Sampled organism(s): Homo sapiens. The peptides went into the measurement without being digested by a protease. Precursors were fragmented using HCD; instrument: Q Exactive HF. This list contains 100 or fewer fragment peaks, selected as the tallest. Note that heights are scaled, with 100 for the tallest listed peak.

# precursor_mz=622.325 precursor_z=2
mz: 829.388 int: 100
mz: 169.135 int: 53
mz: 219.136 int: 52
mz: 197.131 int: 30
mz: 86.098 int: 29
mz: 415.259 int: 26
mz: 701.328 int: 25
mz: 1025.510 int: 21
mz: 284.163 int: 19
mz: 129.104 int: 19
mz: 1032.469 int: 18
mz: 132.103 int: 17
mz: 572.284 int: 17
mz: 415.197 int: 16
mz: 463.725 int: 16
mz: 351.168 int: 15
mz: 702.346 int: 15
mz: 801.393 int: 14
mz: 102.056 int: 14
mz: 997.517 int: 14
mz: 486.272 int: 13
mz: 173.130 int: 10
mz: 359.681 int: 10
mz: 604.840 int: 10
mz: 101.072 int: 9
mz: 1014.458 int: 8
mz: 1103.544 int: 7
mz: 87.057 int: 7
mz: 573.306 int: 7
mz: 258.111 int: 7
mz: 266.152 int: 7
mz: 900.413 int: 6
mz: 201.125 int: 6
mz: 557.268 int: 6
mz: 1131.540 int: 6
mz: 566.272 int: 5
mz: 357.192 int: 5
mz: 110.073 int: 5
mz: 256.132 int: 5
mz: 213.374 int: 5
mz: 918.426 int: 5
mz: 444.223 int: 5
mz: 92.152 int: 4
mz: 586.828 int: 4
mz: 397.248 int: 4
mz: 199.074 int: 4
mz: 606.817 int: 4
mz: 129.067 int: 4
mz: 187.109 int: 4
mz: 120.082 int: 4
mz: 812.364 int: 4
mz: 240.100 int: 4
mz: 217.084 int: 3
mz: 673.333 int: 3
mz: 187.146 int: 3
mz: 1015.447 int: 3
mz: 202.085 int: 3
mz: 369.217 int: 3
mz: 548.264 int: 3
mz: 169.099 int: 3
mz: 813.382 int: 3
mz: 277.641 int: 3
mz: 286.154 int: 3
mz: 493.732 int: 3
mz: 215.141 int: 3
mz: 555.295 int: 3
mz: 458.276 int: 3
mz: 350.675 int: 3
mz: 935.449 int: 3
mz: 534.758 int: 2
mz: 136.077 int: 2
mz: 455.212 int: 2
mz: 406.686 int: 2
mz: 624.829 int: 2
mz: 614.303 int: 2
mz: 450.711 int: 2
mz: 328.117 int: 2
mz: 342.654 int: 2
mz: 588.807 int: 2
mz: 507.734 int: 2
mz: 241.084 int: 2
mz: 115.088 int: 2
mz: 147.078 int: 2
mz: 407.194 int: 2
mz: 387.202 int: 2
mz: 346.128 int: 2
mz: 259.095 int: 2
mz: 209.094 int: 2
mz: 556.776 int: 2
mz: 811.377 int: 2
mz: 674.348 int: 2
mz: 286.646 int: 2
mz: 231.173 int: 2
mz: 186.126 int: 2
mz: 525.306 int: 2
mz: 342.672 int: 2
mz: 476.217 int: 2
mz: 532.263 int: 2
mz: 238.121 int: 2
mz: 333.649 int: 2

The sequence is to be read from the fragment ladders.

Taking the precursor at m/z 622.325 with its charge of 2+, we get a neutral mass of 1242.635 Da.

Start at 19.018 (water plus a proton) and follow the y series from the C-terminus:
y1 132.103: +113.085 = L/I
y2 219.136: +87.033 = S
y4 415.259: +196.123 = maybe P + V; order not shown
From the end of the y ladder to the whole peptide (MH+): 828.38 = a stretch of undetermined residues

b ladder (N-terminus first), start = proton (1.007):
b2 286.154: +285.147 = maybe E + R, or V + W; order not shown
b3 357.192: +71.038 = A
b4 444.223: +87.031 = S
b5 572.284: +128.061 = Q
b6 701.328: +129.044 = E
b7 829.388: +128.060 = Q
b9 1025.510: +196.122 = maybe P + V; order not shown
MH+ - H2O - last b ion: 200.12 = maybe L/I + S, or T + V; order not shown

The steps fix [285.147]ASQEQ[196.122]SL, where a mass stands for residues that they leave open. L is written for L/I.

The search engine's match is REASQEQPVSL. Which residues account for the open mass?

RE accounts for the 285.147 gap (calc. 285.144).
PV accounts for the 196.122 gap (calc. 196.121).
The whole peptide comes to 1242.620 Da, against 1242.635 measured.

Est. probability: 99%
Annotated peaks:
m/z 829.388: b7
m/z 169.135: internal PV-CO
m/z 219.136: y2
m/z 197.131: internal PV
m/z 86.098: immonium L/I
m/z 415.259: y4
m/z 701.328: b6
m/z 1025.510: b9
m/z 284.163: internal PVS
m/z 132.103: y1
m/z 572.284: b5
m/z 415.197: b7++
m/z 463.725: b8++
m/z 351.168: b6++
m/z 801.393: a7
m/z 102.056: immonium E
m/z 997.517: a9
m/z 101.072: immonium Q
m/z 258.111: internal QE
m/z 266.152: internal PVS-H2O
m/z 201.125: y2-H2O
m/z 357.192: b3
m/z 444.223: b4
m/z 397.248: y4-H2O
m/z 187.109: internal VS
m/z 812.364: b7-NH3
m/z 240.100: internal QE-H2O
m/z 673.333: a6
m/z 548.264: b10-NH3++
m/z 169.099: internal VS-H2O
m/z 813.382: b7-NH3 iso1
m/z 277.641: b5-H2O++
m/z 286.154: b2
m/z 455.212: b8-NH3++
m/z 406.686: b7-NH3++
m/z 342.654: b6-NH3++
m/z 407.194: b7-NH3++ iso1
m/z 556.776: b10++
m/z 811.377: b7-H2O
m/z 286.646: b5++
m/z 525.306: y5-H2O